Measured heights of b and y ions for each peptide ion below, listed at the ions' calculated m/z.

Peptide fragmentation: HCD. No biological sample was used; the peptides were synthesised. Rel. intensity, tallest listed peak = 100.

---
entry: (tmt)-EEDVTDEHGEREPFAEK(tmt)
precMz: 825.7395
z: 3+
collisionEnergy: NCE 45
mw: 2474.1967
mz: [603.282, 918.425, 376.276, 820.477, 359.213, 1047.468, 576.355, 702.351, 488.255, 505.318, 714.875, 723.424, 779.397, 949.519, 553.314, 646.346, 803.398, 685.799]
intensity: [100.0, 54.0, 51.0, 31.0, 29.0, 23.0, 17.0, 16.0, 15.0, 11.0, 7.0, 7.0, 6.0, 6.0, 5.0, 5.0, 5.0, 4.0]
ion: ["b3", "b6", "y1", "y5", "b1", "b7", "y3", "b4", "b2", "y2", "y10++", "y4", "y11++", "y6", "y7++", "y9++", "b5", "b10++"]

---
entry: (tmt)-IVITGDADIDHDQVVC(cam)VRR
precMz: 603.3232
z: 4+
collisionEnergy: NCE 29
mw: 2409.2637
mz: [555.407, 442.323, 584.804, 642.317, 756.373, 828.503, 698.859, 877.916, 528.263, 1014.567, 791.891, 928.439, 343.254, 390.205, 849.405, 175.119, 458.761, 656.454, 466.242, 516.274, 504.584, 428.547, 566.606, 585.613, 619.295, 713.476, 747.885, 899.540, 590.319, 690.372, 916.515, 1242.678, 689.388, 746.058, 811.915]
intensity: [100.0, 95.4, 83.7, 67.4, 55.8, 53.5, 48.8, 46.5, 44.2, 39.5, 37.2, 30.2, 27.9, 25.6, 23.3, 20.9, 20.9, 20.9, 18.6, 18.6, 16.3, 14.0, 14.0, 14.0, 14.0, 14.0, 9.3, 9.3, 7.0, 7.0, 7.0, 7.0, 4.7, 4.7, 4.7]
ion: ["b3", "b2", "y9++", "y10++", "y12++", "b6", "y11++", "y15++", "y13+++", "b8", "y13++", "y16++", "b1", "y9+++", "y14++", "y1", "y7++", "b4", "y11+++", "y8++", "y12+++", "y10+++", "y14+++", "y15+++", "y16+++", "b5", "b12++", "b7", "y4", "b11++", "y7", "b10", "y5", "b18+++", "b13++"]

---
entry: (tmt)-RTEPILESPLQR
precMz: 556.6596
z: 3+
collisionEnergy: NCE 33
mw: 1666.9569
mz: [308.684, 534.816, 729.389, 578.332, 600.346, 842.473, 1052.610, 470.295, 175.119, 513.314, 413.753, 357.211, 683.401, 747.430, 826.498, 257.161, 955.557, 244.163, 616.362, 626.859, 713.414, 939.582, 300.677, 303.178, 416.262, 1068.625, 1155.657]
intensity: [100.0, 66.3, 66.3, 62.1, 60.0, 56.8, 53.7, 44.2, 42.1, 40.0, 38.9, 29.5, 24.2, 20.0, 16.8, 12.6, 8.4, 7.4, 7.4, 7.4, 4.2, 4.2, 3.2, 3.2, 3.2, 3.2, 3.2]
ion: ["b3++", "b7++", "y6", "b8++", "y5", "y7", "y9", "b6++", "y1", "y4", "b5++", "b4++", "b10++", "b11++", "b5", "y4++", "y8", "b2++", "b3", "b9++", "b4", "b6", "y5++", "y2", "y3", "b7", "b8"]

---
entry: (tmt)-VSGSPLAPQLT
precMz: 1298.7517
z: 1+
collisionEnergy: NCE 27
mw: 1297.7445
mz: [841.498, 770.461, 1179.693, 560.324, 739.435, 1066.609, 458.261, 329.239, 416.271, 529.298, 970.520, 473.292, 826.467, 938.551]
intensity: [100.0, 22.0, 20.0, 12.0, 9.0, 9.0, 7.0, 2.0, 2.0, 2.0, 2.0, 1.0, 1.0, 1.0]
ion: ["b7", "b6", "b10", "b4", "y7", "b9", "y4", "b1", "b2", "y5", "y10", "b3", "y8", "b8"]

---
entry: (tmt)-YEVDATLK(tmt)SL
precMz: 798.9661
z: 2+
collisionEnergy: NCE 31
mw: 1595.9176
mz: [689.903, 736.371, 861.561, 733.419, 522.276, 393.234, 576.392, 621.345, 976.588, 1075.656, 1204.699, 807.409, 908.456, 1021.540, 689.476]
intensity: [100.0, 94.0, 66.0, 57.0, 50.0, 34.0, 24.0, 24.0, 23.0, 21.0, 18.0, 16.0, 14.0, 12.0, 11.0]
ion: ["b8++", "b4", "y6", "b9++", "b2", "b1", "y3", "b3", "y7", "y8", "y9", "b5", "b6", "b7", "y4"]

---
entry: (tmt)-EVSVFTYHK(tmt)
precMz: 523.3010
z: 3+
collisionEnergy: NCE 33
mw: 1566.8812
mz: [513.335, 257.171, 376.276, 644.382, 791.450, 545.313, 676.398, 892.498, 338.703, 777.446, 389.226, 458.281, 462.761, 359.213, 1055.561, 596.814, 605.345, 924.514]
intensity: [100.0, 95.0, 89.0, 74.0, 41.0, 36.0, 29.0, 29.0, 27.0, 18.0, 17.0, 11.0, 9.0, 8.0, 7.0, 4.0, 3.0, 3.0]
ion: ["y2", "y2++", "y1", "b4", "b5", "b3", "y3", "b6", "y3++", "y4", "y4++", "b2", "y5++", "b1", "b7", "b8++", "y8++", "y5"]

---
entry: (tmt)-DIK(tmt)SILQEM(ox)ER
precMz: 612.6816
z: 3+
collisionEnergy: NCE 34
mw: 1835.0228
mz: [175.119, 693.424, 564.873, 628.903, 508.331, 345.197, 451.789, 408.273, 458.281, 746.424, 831.463, 304.162, 451.197, 766.942, 821.382, 708.298]
intensity: [100.0, 100.0, 83.3, 83.3, 77.8, 50.0, 38.9, 27.8, 16.7, 16.7, 16.7, 11.1, 11.1, 11.1, 11.1, 5.6]
ion: ["y1", "b8++", "b6++", "b7++", "b5++", "b1", "b4++", "b3++", "b2", "y10++", "b10++", "y2", "y3", "b9++", "y6", "y5"]

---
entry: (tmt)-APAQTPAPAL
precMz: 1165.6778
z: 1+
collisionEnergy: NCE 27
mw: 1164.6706
mz: [698.403, 865.478, 866.493, 597.356, 468.282, 301.207, 1034.583, 300.192, 469.297, 569.329, 697.388, 398.260, 371.229, 795.456]
intensity: [100.0, 50.0, 50.0, 32.0, 20.0, 18.0, 14.0, 12.0, 9.0, 8.0, 3.0, 2.0, 1.0, 1.0]
ion: ["b5", "y9", "b7", "b4", "y5", "b1", "b9", "y3", "b3", "y6", "y7", "b2", "y4", "b6"]